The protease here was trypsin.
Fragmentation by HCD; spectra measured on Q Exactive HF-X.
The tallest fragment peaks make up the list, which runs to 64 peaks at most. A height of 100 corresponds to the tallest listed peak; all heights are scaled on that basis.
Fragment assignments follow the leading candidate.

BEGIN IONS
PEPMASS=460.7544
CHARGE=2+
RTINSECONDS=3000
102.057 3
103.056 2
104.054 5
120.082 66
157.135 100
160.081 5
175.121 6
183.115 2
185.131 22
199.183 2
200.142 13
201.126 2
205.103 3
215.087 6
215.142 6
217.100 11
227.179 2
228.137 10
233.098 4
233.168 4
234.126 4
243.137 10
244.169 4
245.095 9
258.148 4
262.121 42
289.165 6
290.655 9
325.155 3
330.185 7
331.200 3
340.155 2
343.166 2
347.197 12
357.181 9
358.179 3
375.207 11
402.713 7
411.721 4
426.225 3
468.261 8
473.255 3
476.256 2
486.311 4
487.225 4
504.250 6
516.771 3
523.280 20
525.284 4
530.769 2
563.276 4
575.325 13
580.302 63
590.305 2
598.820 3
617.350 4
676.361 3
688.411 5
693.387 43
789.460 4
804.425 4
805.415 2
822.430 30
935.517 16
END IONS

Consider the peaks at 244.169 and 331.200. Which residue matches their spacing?
The difference is 87.031, which corresponds to serine (S), residue mass 87.032.

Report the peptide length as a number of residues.
Length: 8 residues.

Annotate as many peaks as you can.
y2 244.169; y3 331.200; y5 575.325; y6 688.411; y7 789.460; b2 233.098; b5 590.305; b2-18 215.087; a2 205.103; imm(M) 104.054; imm(F) 120.082

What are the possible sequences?
MTLPFSPK
Match probability: 99%

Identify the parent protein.
Dipeptidase PepV (pepV, A0AB35G0P2, Leuconostoc gelidum), residues 106 to 113 (shared; other genes: 2).

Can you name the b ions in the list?
b2 and b5.

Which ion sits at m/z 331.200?
The peak at m/z 331.200 is y3: the last 3 residues (SPK), charge 1+.

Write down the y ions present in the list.
y2, y3, y5, y6 and y7.